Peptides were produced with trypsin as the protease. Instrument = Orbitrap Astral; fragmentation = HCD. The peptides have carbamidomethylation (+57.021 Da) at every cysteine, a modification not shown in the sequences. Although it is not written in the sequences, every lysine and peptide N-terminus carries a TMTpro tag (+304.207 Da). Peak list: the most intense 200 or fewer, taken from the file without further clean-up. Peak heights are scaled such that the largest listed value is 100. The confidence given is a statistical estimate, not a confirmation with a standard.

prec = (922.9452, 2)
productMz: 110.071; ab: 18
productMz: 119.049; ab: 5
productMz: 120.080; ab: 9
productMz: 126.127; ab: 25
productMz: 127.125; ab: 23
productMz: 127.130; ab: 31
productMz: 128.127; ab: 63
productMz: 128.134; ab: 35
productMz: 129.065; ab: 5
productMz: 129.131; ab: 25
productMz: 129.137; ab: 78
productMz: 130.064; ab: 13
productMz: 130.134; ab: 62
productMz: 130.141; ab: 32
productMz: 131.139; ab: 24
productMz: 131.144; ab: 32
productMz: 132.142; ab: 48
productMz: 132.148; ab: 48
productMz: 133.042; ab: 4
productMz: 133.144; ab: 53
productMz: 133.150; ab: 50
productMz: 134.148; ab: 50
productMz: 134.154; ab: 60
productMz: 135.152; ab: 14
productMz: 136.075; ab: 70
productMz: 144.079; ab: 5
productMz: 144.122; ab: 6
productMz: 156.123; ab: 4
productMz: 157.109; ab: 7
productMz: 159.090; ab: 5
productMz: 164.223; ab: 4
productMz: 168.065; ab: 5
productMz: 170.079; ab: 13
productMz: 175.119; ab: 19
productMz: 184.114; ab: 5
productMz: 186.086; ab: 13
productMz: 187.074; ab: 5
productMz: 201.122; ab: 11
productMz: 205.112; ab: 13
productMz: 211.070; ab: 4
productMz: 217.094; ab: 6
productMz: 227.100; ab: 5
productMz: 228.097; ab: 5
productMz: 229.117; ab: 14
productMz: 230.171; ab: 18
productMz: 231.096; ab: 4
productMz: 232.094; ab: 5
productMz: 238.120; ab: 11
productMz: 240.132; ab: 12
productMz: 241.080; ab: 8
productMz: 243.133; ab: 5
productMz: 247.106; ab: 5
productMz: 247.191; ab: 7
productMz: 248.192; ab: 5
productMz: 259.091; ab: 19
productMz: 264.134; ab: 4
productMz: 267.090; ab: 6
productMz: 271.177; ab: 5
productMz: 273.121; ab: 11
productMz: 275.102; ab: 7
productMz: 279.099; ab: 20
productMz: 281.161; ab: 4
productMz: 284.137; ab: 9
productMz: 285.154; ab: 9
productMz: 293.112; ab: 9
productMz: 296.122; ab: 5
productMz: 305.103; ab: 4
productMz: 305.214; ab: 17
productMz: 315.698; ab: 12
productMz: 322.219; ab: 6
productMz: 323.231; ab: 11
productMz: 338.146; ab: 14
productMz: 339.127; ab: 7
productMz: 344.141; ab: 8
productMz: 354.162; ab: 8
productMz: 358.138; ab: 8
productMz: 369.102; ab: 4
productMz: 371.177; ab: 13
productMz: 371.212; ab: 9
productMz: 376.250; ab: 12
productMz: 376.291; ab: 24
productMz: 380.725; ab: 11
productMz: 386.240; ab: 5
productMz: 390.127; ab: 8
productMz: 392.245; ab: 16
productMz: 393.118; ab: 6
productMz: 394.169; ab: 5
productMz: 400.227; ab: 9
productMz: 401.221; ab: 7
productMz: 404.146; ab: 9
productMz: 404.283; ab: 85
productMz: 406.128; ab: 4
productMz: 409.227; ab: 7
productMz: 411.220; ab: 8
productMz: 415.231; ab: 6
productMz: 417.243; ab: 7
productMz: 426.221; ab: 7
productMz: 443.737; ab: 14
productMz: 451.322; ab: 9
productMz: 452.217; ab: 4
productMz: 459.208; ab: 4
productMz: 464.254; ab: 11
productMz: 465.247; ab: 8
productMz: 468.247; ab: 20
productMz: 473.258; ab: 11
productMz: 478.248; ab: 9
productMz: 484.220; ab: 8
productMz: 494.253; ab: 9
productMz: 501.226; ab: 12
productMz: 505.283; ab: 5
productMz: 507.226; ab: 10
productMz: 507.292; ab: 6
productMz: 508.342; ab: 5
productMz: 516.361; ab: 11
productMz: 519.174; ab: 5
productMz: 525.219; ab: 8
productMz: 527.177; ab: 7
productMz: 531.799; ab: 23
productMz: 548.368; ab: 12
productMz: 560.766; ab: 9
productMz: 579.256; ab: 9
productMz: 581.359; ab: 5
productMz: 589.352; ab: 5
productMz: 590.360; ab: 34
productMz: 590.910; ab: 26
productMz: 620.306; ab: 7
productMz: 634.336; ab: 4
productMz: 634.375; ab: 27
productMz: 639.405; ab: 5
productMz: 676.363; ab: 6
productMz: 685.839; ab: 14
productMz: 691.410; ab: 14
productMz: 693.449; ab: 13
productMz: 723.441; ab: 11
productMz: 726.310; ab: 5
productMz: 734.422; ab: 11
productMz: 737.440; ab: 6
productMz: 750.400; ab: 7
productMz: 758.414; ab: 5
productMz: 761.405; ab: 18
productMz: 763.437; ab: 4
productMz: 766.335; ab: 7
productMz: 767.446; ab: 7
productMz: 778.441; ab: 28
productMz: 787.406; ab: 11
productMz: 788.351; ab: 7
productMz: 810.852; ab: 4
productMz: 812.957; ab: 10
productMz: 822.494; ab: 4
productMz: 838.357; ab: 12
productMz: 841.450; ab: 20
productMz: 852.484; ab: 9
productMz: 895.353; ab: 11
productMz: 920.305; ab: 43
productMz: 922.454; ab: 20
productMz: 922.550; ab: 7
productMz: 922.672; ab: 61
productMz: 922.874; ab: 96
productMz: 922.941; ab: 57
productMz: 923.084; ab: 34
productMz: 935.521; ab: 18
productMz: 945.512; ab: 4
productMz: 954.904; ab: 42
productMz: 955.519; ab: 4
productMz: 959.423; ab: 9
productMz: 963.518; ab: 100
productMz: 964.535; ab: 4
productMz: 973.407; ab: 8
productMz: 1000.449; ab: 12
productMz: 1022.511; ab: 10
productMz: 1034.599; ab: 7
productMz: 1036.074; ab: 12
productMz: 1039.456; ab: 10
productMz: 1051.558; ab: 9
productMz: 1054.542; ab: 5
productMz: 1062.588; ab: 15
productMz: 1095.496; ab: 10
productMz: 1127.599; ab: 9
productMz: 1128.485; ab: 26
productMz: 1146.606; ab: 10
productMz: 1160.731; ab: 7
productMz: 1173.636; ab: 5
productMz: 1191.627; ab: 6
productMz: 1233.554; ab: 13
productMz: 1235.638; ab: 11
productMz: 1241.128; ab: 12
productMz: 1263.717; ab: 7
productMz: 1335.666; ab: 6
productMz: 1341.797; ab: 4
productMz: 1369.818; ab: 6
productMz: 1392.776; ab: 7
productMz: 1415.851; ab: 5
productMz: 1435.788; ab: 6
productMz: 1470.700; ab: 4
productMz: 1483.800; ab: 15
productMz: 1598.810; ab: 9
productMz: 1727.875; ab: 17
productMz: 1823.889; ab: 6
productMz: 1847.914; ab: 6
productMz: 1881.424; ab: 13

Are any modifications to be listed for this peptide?
No.

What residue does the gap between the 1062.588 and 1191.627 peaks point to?
The step is 129.039; glutamate (E) has residue mass 129.043 and matches it.

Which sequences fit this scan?
VWTSGQVEEYDLD
How sure: very high, 99%
Other possibilities: none found

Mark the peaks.
963.518 b6, 404.283 b1, 129.137 tag reporter, 136.075 immonium Y, 128.127 tag reporter, 130.134 tag reporter, 134.154 tag reporter, 922.941 p^2, 133.144 tag reporter, 133.150 tag reporter, 134.148 tag reporter, 132.142 tag reporter, 132.148 tag reporter, 128.134 tag reporter, 590.360 b2, 130.141 tag reporter, 131.144 tag reporter, 127.130 tag reporter, 778.441 b4, 126.127 tag reporter, 129.131 tag reporter, 131.139 tag reporter, 376.291 a1, 127.125 tag reporter, 935.521 a6, 305.214 tag ion, 1062.588 b7, 135.152 tag reporter, 229.117 y2-H2O, 691.410 b3, 273.121 int(SGQ), 285.154 int(GQV), 525.219 y4, 344.141 y3-H2O, 1034.599 a7, 1191.627 b8, 159.090 immonium W, 945.512 b6-H2O